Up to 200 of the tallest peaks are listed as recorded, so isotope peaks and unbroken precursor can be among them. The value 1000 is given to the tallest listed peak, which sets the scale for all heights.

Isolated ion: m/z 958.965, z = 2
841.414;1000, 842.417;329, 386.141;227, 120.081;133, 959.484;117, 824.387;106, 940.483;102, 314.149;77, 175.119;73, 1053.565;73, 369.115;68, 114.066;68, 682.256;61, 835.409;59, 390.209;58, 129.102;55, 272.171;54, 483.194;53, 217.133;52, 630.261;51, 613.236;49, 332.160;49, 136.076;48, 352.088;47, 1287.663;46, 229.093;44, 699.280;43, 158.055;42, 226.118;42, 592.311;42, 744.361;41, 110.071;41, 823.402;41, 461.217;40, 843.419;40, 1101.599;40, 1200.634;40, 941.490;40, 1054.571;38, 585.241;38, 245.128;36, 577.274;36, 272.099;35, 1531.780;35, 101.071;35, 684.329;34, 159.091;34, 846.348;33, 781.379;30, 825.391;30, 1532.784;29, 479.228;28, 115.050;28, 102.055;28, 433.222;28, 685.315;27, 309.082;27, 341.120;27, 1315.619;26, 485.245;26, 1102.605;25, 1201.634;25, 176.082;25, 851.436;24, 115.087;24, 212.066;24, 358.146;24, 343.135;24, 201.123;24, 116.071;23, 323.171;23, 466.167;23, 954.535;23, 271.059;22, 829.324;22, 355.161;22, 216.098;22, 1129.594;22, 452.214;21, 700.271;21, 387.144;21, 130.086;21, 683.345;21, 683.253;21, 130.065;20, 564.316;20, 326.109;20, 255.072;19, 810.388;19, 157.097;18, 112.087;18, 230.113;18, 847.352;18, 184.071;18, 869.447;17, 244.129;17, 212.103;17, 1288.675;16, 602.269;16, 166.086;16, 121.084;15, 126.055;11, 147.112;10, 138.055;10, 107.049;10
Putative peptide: (carb)-NNNPFSFLVPPQESQR, probability 0.85
Modified residues: carbamylation on the N-terminus
Calculated mass: 1915.9177 Da
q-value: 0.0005
Precursor neutral mass: 1915.915 Da
Fragment assignments:
- 101.071: imm Q
- 102.055: imm E
- 112.087: imm R-NH3
- 120.081: imm F
- 121.084: imm F isotope
- 158.055: b1
- 175.119: y1
- 212.103: int(NP)
- 216.098: int(SQ)
- 217.133: int(PF-CO)
- 226.118: int(PQ)
- 229.093: int(NN)
- 245.128: int(PF)
- 255.072: b2-NH3
- 272.099: b2
- 314.149: int(PFS-H2O)
- 323.171: int(PPQ)
- 332.160: int(PFS)
- 355.161: int(PQE)
- 358.146: a3
- 369.115: b3-NH3
- 386.141: b3
- 387.144: b3 isotope
- 390.209: y3
- 452.214: int(PPQE)
- 466.167: b4-NH3
- 479.228: int(PFSF)
- 483.194: b4
- 592.311: y10-NH3^2+
- 602.269: a5
- 613.236: b5-NH3
- 630.261: b5
- 699.280: b6-H2O
- 700.271: b6-NH3
- 744.361: y6
- 823.402: y7-H2O
- 824.387: y7-NH3
- 825.391: y7-NH3 isotope
- 841.414: y7
- 842.417: y7 isotope
- 843.419: y7 2nd isotope
- 846.348: b7-H2O
- 847.352: b7-H2O isotope
- 940.483: y8
- 941.490: y8 isotope
- 1053.565: y9
- 1054.571: y9 isotope
- 1200.634: y10
- 1201.634: y10 isotope
- 1287.663: y11
- 1288.675: y11 isotope
- 1531.780: y13
- 1532.784: y13 isotope

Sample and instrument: The protein sample was treated with trypsin for digestion.